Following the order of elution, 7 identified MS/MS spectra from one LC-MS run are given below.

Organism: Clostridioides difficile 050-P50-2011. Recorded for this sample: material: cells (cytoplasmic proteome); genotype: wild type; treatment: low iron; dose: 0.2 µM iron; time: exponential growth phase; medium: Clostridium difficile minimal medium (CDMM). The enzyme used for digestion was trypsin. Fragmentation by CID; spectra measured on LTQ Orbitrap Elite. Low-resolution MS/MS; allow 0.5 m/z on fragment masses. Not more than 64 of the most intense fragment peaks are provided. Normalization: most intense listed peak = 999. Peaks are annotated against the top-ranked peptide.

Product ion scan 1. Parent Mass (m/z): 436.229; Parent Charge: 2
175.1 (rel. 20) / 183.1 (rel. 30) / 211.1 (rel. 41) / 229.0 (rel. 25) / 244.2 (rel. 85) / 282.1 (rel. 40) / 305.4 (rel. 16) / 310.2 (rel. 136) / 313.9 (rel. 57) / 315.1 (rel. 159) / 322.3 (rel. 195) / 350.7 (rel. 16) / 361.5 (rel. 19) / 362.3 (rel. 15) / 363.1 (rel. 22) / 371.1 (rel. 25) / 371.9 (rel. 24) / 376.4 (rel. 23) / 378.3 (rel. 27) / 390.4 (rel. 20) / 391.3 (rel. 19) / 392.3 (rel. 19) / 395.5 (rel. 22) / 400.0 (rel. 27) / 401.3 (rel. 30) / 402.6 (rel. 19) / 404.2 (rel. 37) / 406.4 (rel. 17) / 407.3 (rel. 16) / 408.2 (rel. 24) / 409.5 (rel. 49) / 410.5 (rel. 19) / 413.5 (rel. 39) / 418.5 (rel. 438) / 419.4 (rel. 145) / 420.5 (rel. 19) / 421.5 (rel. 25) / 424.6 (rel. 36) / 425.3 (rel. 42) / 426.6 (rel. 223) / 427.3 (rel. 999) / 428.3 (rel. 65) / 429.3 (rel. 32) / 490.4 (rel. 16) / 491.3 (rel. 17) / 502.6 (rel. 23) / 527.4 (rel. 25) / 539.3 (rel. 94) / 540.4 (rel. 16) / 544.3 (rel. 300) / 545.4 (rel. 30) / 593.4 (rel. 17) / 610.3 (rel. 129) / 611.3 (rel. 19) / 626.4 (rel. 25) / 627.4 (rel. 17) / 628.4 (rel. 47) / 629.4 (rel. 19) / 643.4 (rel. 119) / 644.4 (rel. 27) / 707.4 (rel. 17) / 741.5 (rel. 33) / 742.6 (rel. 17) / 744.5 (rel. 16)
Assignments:
ion	m/z
y2	244.2
y3	315.1
y5	544.3
y6	643.4
y6²⁺	322.3
b6	628.4
y5-NH3	527.4
y6-NH3	626.4
b2-H2O	211.1
b3-H2O	310.2
b4-H2O	425.3
b5-H2O	539.3
b6-H2O	610.3
p-H2O²⁺	427.3
b5-H2O M+1	540.4
y5 M+1	545.4
b6 M+1	629.4
y6 M+1	644.4
Assignment: EVVDNAPK
Confidence: 99%
Close rivals: none found
PTMs: none; Molecular formula: C37H62N10O14; Species: Clostridioides difficile

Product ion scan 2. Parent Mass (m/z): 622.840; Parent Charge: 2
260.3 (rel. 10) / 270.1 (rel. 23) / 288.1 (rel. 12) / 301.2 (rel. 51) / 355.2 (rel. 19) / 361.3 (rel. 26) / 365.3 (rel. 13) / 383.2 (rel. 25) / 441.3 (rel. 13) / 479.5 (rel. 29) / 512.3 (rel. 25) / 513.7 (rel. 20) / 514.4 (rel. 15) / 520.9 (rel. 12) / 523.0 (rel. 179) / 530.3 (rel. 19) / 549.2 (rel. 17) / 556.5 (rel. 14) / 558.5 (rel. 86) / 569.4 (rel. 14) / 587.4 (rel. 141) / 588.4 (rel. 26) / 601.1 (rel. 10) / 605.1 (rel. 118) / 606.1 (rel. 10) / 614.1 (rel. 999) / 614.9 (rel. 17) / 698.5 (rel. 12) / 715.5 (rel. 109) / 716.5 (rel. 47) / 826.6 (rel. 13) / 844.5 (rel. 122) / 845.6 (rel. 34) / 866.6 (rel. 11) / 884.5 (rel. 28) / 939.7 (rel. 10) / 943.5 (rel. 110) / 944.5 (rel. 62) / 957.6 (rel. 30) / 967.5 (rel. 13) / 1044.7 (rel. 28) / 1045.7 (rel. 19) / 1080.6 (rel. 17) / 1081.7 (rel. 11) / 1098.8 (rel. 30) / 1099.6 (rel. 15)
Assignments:
ion	m/z
y3	361.3
y5	587.4
y6	715.5
y7	844.5
y8²⁺	479.5
y9	1044.7
y9²⁺	523.0
y10²⁺	558.5
b5	530.3
b8	884.5
b3-H2O	270.1
b4-H2O	383.2
b5-H2O	512.3
p-H2O²⁺	614.1
y5 M+1	588.4
y6 M+1	716.5
y7 M+1	845.6
y9 M+1	1045.7
Assignment: EASLEKPETLK
Confidence: 99%
Close rivals: none found
PTMs: none; Molecular formula: C54H93N13O20

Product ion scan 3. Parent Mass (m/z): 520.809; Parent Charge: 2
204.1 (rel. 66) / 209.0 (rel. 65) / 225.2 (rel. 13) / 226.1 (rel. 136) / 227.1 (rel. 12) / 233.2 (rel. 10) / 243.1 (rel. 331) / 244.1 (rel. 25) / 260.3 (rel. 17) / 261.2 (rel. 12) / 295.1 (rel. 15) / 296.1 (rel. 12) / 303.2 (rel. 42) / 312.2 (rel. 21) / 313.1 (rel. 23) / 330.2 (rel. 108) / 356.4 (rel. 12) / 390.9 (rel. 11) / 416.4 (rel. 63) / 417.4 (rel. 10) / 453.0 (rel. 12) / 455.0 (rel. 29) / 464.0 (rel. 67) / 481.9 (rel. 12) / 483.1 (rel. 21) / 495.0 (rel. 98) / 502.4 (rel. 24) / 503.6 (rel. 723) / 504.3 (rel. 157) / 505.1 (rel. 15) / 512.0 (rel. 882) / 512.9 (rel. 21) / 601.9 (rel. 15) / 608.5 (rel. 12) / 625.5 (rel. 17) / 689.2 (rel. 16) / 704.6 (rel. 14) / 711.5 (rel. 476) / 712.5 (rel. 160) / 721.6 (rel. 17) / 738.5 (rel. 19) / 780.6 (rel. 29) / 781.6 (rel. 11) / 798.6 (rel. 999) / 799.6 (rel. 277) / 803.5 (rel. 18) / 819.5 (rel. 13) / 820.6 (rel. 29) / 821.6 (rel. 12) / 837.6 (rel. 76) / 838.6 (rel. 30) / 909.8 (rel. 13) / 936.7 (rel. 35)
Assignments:
ion	m/z
y2	204.1
y3	303.2
y4	416.4
y7	711.5
y8	798.6
y9²⁺	464.0
b2	243.1
b3	330.2
b8	837.6
y8-H2O	780.6
y9-H2O²⁺	455.0
b2-NH3	226.1
b3-H2O	312.2
b3-NH3	313.1
b8-NH3	820.6
p-H2O²⁺	512.0
y4 M+1	417.4
y7 M+1	712.5
y8-H2O M+1	781.6
y8 M+1	799.6
b8-NH3 M+1	821.6
b8 M+1	838.6
Assignment: NQSPVVLVGK
Confidence: 99%
Close rivals: none found
PTMs: none; Molecular formula: C46H81N13O14

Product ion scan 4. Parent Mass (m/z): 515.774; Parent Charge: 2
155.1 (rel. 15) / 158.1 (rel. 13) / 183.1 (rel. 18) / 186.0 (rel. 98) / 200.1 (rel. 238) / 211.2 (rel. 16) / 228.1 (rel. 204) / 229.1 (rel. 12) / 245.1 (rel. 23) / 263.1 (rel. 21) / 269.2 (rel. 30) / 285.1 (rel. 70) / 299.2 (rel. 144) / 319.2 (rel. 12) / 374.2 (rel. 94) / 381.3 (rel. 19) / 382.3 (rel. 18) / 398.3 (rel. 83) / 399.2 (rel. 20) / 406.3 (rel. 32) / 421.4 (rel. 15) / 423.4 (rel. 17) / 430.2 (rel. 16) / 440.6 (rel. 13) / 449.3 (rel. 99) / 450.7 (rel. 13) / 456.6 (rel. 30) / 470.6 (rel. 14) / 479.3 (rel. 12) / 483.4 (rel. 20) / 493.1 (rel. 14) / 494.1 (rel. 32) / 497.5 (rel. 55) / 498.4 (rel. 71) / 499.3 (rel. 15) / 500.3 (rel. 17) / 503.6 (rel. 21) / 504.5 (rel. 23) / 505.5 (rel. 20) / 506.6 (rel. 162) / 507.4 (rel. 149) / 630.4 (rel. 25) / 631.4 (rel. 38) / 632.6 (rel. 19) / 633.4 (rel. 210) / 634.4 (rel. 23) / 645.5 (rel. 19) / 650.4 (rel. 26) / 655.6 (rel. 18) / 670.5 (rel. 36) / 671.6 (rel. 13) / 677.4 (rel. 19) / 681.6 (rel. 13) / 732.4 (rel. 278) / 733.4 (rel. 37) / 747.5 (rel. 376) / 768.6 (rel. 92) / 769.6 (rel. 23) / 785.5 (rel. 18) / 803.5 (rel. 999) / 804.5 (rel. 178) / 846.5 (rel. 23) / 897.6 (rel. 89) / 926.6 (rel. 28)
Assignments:
ion	m/z
y2	263.1
y4	504.5
y5	633.4
y6	732.4
y7	803.5
b2	228.1
b3	299.2
b4	398.3
b7	768.6
b8	897.6
b8²⁺	449.3
y2-H2O	245.1
a2	200.1
p-H2O²⁺	506.6
b4 M+1	399.2
y5 M+1	634.4
y6 M+1	733.4
b7 M+1	769.6
y7 M+1	804.5
Assignment: NIAVEKIED
Confidence: 99%
Close rivals: none found
PTMs: none; Molecular formula: C44H75N11O17; Species: Clostridioides difficile

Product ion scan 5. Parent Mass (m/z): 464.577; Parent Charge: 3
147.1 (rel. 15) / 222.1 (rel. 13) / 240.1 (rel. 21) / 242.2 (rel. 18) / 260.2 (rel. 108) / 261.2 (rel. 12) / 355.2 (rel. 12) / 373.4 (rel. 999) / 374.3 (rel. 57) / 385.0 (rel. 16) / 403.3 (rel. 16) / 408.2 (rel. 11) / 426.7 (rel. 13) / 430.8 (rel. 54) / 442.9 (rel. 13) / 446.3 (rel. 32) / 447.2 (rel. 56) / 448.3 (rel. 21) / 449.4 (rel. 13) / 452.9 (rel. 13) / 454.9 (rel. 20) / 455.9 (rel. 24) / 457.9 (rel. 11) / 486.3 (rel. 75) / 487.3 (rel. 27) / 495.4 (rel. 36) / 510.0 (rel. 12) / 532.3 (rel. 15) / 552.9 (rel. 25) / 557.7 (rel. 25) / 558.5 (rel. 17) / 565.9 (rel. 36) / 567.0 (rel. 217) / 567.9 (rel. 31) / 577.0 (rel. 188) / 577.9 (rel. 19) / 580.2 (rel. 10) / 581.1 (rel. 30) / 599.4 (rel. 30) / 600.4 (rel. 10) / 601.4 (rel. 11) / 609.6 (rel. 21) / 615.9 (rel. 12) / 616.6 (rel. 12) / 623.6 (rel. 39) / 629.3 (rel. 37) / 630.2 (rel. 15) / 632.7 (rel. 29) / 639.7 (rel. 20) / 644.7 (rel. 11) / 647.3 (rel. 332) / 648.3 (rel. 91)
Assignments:
ion	m/z
y2	260.2
y6²⁺	373.4
y7²⁺	430.8
y8²⁺	495.4
y9²⁺	577.0
b2	240.1
b5	647.3
b9²⁺	567.0
b10²⁺	623.6
b5-H2O	629.3
b5-H2O M+1	630.2
b5 M+1	648.3
Assignment: (pyro)-QKYEDLRSELK
Confidence: 99%
Close rivals: none found
PTMs: cyclisation to pyroglutamate on the N-terminus; Molecular formula: C61H98N16O21

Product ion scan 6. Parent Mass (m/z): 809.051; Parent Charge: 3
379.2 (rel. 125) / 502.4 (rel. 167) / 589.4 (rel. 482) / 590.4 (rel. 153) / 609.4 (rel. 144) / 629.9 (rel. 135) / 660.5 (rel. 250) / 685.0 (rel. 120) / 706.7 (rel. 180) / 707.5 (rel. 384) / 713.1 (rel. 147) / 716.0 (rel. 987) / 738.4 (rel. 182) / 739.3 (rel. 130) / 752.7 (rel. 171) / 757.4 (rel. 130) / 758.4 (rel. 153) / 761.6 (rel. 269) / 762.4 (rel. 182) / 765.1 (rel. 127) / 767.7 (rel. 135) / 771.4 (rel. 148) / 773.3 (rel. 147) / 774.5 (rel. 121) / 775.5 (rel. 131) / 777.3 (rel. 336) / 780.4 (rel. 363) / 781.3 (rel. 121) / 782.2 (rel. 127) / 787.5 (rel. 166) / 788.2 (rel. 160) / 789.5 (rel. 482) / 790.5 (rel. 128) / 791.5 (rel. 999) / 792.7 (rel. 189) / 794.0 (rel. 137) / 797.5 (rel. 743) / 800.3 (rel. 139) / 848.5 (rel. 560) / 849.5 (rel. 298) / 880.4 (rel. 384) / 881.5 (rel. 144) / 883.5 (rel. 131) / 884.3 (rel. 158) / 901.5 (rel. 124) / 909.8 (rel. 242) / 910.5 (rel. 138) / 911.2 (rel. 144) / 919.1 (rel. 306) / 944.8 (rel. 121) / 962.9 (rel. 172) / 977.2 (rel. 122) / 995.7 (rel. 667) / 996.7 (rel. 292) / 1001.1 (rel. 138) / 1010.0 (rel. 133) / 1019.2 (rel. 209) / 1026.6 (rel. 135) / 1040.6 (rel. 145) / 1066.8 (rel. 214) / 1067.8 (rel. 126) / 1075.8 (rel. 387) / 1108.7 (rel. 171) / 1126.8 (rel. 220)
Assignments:
ion	m/z
y4	502.4
y5	589.4
y6	660.5
y7	761.6
y8	848.5
y9	995.7
b5	609.4
b9	1040.6
b12²⁺	716.0
b13²⁺	789.5
b15²⁺	883.5
b16²⁺	919.1
b18²⁺	1019.2
b19²⁺	1075.8
b13-H2O²⁺	780.4
y5 M+1	590.4
y8 M+1	849.5
y9 M+1	996.7
Assignment: KVM(ox)SFSNTEM(ox)NEFSTASLITR
Confidence: 99%
Close rivals: none found
PTMs: oxidation on M3 and oxidation on M10; Molecular formula: C102H165N27O37S2

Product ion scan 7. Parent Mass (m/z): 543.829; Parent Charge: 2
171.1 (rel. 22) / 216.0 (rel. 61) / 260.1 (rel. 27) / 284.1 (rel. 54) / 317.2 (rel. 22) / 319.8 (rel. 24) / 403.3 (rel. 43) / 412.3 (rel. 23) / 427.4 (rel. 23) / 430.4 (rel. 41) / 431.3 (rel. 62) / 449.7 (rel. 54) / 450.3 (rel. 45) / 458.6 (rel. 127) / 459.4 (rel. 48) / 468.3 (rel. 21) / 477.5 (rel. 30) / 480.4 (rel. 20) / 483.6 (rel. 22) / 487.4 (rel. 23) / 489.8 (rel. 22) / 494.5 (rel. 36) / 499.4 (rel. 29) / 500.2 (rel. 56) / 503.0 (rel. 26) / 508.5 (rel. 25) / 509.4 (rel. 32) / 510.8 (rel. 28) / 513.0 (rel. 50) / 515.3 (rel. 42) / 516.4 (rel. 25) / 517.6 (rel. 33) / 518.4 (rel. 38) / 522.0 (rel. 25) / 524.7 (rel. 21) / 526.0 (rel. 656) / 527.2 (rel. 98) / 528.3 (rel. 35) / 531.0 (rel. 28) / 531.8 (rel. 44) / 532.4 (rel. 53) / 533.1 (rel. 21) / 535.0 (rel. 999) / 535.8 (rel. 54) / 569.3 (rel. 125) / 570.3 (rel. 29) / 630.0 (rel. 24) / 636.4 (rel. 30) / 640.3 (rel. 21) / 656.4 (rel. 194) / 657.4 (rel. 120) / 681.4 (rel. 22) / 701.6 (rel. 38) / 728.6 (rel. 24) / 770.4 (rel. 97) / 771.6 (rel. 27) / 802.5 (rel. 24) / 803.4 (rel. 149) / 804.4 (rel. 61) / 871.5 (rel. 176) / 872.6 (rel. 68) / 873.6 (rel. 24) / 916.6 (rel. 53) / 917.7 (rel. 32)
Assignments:
ion	m/z
y2	260.1
y4	430.4
y7	770.4
y8	871.5
b2	216.0
b3	317.2
p-H2O²⁺	535.0
y7 M+1	771.6
y8 M+1	872.6
Assignment: NTTLNLGILK
Confidence: 95%
Close rivals: none found
PTMs: none; Molecular formula: C48H87N13O15